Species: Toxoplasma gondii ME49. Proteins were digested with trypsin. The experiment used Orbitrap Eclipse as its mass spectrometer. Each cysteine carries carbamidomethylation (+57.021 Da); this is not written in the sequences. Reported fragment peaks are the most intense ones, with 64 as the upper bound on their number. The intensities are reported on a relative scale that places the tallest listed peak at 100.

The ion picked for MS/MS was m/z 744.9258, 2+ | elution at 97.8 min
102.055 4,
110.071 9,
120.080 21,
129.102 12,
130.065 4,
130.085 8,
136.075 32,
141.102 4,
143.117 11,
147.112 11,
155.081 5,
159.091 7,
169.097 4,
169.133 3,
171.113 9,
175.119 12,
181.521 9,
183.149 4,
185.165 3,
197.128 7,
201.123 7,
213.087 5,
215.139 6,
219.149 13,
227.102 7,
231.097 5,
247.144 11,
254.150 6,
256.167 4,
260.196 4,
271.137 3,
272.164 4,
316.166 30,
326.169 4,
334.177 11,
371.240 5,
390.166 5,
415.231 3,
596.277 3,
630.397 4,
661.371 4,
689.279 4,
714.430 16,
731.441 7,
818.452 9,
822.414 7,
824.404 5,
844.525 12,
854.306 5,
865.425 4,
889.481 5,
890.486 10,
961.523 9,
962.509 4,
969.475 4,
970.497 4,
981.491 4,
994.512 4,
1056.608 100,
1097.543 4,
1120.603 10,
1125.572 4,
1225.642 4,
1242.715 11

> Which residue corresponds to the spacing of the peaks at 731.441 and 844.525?
Gap 113.084: leucine or isoleucine (L/I), residue mass 113.084.

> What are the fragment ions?
y10: 1056.61
b3-H2O: 316.17
F immonium: 120.08
a2: 219.15
y1: 175.12
y8: 844.53
AV-CO internal: 143.12
b2: 247.14
y12: 1242.72
b3: 334.18
AV internal: 171.11
VP internal: 197.13
y7: 731.44
LT internal: 215.14
PD internal: 213.09
y3-H2O: 371.24
PDL internal: 326.17
y6: 630.40
b4-H2O: 415.23
VP-CO internal: 169.13

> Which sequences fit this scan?
VFSVPDLTAVATLR (confidence 99%)